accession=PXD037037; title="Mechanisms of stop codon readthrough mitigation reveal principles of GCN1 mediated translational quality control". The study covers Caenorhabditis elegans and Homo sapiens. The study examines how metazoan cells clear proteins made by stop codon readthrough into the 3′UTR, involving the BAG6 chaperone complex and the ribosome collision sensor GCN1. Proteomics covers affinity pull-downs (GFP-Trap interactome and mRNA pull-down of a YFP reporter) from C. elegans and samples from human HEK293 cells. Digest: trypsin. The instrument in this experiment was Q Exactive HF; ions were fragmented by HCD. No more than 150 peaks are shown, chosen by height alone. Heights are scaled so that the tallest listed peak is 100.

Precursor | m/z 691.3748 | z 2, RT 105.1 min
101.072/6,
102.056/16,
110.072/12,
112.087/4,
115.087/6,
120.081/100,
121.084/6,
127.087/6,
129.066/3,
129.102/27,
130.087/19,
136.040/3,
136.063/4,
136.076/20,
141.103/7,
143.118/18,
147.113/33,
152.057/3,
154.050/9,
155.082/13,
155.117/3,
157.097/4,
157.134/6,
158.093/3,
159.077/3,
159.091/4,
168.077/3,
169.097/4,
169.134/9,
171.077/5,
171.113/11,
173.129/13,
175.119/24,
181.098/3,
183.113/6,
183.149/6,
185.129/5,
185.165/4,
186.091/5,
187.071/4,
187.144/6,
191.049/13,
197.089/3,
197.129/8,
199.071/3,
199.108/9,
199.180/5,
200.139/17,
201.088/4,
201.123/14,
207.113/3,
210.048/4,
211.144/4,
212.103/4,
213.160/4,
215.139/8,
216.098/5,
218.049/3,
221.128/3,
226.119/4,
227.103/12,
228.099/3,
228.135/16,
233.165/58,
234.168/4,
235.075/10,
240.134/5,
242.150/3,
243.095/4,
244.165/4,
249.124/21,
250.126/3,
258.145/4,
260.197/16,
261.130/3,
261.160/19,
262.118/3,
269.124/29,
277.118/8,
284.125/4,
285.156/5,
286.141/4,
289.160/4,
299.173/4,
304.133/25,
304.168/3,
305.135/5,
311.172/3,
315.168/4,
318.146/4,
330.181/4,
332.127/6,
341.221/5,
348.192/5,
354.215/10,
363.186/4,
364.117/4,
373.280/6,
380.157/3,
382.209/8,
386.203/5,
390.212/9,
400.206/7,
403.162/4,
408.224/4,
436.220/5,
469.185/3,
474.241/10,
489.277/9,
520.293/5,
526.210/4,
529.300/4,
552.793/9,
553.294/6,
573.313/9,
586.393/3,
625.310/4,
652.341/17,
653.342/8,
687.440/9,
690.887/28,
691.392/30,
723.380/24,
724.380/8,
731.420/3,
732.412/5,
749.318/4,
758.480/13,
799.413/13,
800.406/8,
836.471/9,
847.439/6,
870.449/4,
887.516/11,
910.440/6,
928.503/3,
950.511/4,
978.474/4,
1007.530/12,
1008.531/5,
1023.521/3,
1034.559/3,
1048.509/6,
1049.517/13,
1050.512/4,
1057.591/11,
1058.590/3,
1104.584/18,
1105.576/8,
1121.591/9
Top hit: FLSM[+15.9949]EATNVIIK
Estimated confidence: 0.99
PTMs: oxidation on M4 | Precursor mass error: +2.0 ppm | Bond coverage: 9 of 11 | Protein match: phosphoglucomutase (alpha-D-glucose-1,6-bisphosphate-dependent) (pgm-1, Q21742) | Protein positions: 65-76 | Order taken from the database: F1-L2, N8-V9
Matched peaks: 147.113 y1, 260.197 y2, 373.280 y3, 586.393 y5, 687.440 y6, 758.480 y7, 887.516 y8, 1034.559 y9, 1121.591 y10, 261.160 b2, 348.192 b3, 129.102 y1-H2O, 130.087 y1-NH3, 1057.591 y10-CH4SO, 330.181 b3-H2O, 233.165 a2, 315.168 internal TNV, 364.117 internal SM[+15.9949]E, 386.203 internal ATNV, 102.056 imm. E, 120.081 imm. F, 121.084 imm. F iso1, 234.168 a2 iso1, 1058.590 y10-CH4SO iso1